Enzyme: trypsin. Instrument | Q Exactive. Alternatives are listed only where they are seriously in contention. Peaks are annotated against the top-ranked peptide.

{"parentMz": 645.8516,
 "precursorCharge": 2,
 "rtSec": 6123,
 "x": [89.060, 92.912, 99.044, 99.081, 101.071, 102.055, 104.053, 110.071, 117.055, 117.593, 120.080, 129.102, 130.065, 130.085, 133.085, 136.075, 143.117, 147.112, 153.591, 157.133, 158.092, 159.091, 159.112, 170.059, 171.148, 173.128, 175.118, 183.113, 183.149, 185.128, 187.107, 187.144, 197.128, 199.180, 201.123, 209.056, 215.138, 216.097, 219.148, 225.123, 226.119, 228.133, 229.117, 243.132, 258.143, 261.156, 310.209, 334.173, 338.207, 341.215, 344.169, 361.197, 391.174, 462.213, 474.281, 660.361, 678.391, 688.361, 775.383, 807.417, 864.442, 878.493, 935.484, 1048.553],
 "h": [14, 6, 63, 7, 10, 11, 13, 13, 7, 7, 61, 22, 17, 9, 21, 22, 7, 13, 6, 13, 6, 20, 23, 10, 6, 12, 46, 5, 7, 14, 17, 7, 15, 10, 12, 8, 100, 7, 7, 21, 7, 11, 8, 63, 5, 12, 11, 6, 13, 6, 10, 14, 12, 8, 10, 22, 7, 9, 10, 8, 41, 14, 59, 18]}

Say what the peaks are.
175.118 y(1) +R, 361.197 y(2) +W, 474.281 y(3) +L, 660.361 y(4) +W, 807.417 y(5) +F, 864.442 y(6) +G, 935.484 y(7) +A, 1048.553 y(8) +I, 243.132 b(2) +EL, 158.092 y(1)-NH3, 344.169 y(2)-NH3, 225.123 b(2)-H2O, 338.207 b(3)-H2O, 102.055 a(1), 215.138 a(2), 157.133 IA-CO internal, 185.128 IA internal, 391.174 GFW internal, 462.213 AGFW internal, 120.080 imm. F, 159.091 imm. W

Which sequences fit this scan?
ELIAGFWLWR (firm)

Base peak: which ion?
Ion a(2) is the peak at m/z 215.138: the first 2 residues (EL), charge 1+, minus CO.

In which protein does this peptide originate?
YCII-related domain-containing protein (NITMOv2_0432, A0A0K2G7D6), residues 74 to 83.